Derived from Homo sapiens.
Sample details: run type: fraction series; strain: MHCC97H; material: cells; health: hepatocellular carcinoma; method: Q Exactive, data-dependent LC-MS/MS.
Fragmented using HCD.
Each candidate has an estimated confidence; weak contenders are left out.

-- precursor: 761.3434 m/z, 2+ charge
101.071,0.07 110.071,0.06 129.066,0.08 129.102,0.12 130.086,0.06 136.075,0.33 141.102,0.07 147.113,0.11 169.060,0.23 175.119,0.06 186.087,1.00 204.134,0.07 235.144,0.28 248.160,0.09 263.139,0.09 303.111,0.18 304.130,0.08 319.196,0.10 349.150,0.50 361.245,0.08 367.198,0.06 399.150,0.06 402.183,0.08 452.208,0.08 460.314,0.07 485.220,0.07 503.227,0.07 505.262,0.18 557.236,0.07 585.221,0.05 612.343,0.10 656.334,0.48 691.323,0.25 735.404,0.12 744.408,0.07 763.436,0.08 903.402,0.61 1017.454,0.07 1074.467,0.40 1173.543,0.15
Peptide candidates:
1. GQYVGNPDGEGEATK 99%
Calculated monoisotopic mass: 1520.6743 Da | Intensity explained: 65% | Organism: Homo sapiens
Ion assignments:
101.071,0.07 [imm Q] 110.071,0.06 [n/a] 129.066,0.08 [n/a] 129.102,0.12 [y1-H2O+] 130.086,0.06 [y1-NH3+] 136.075,0.33 [imm Y] 141.102,0.07 [n/a] 147.113,0.11 [y1+] 169.060,0.23 [b2-NH3+] 175.119,0.06 [n/a] 186.087,1.00 [b2+] 204.134,0.07 [n/a] 235.144,0.28 [int. YV-CO] 248.160,0.09 [y2+] 263.139,0.09 [int. YV] 303.111,0.18 [n/a] 304.130,0.08 [n/a] 319.196,0.10 [y3+] 349.150,0.50 [b3+] 361.245,0.08 [n/a] 367.198,0.06 [n/a] 399.150,0.06 [int. PDGE] 402.183,0.08 [n/a] 452.208,0.08 [y9++] 460.314,0.07 [n/a] 485.220,0.07 [n/a] 503.227,0.07 [n/a] 505.262,0.18 [y5+] 557.236,0.07 [n/a] 585.221,0.05 [n/a] 612.343,0.10 [n/a] 656.334,0.48 [n/a] 691.323,0.25 [y7+] 735.404,0.12 [n/a] 744.408,0.07 [n/a] 763.436,0.08 [n/a] 903.402,0.61 [y9+] 1017.454,0.07 [y10+] 1074.467,0.40 [n/a] 1173.543,0.15 [y12+]